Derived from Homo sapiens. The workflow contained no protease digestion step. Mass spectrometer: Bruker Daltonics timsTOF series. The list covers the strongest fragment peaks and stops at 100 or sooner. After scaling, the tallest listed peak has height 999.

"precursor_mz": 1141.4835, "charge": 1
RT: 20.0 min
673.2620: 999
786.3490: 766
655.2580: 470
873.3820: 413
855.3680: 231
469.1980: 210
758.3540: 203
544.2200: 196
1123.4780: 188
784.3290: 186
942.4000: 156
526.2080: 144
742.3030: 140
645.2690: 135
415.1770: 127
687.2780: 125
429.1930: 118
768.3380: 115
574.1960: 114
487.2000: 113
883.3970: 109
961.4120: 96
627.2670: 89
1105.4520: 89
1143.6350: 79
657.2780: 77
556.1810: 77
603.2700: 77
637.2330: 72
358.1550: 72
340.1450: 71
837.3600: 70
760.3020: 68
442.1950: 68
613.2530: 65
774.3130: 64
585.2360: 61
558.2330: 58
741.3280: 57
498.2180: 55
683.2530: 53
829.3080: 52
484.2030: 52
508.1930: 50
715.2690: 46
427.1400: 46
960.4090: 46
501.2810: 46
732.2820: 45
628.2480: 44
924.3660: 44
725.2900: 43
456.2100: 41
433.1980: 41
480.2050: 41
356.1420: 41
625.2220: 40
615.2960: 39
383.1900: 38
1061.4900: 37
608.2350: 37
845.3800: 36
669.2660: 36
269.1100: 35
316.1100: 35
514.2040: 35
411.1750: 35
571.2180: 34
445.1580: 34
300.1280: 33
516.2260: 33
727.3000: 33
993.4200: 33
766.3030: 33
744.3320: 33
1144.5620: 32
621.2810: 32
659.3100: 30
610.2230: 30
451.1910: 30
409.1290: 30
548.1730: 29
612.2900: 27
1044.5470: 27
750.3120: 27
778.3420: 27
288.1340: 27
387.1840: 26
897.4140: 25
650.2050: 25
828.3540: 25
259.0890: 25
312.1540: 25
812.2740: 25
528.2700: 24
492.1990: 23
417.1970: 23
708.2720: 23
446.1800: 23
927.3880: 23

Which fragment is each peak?
259.0890: b2
269.1100: y2
316.1100: internal EGE
356.1420: y3
358.1550: b3
387.1840: internal GEIS
415.1770: internal EVEG
417.1970: internal EISS
429.1930: internal EGEI
487.2000: b4
516.2260: a5
526.2080: b5-18
544.2200: b5
645.2690: a6
655.2580: b6-18
673.2620: b6
758.3540: a7
768.3380: b7-18
784.3290: y7
786.3490: b7
845.3800: a8
855.3680: b8-18
873.3820: b8
883.3970: y8
942.4000: b9-18
960.4090: b9
1123.4780: parent-18

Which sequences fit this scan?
{"EEVEGEISSY": 0.99}

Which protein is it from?
Transcription factor IIIB 90 kDa subunit (BRF1, Q92994), residues 315 to 324.

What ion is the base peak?
m/z 673.2620 = b6; the first 6 residues (EEVEGE), charge 1+.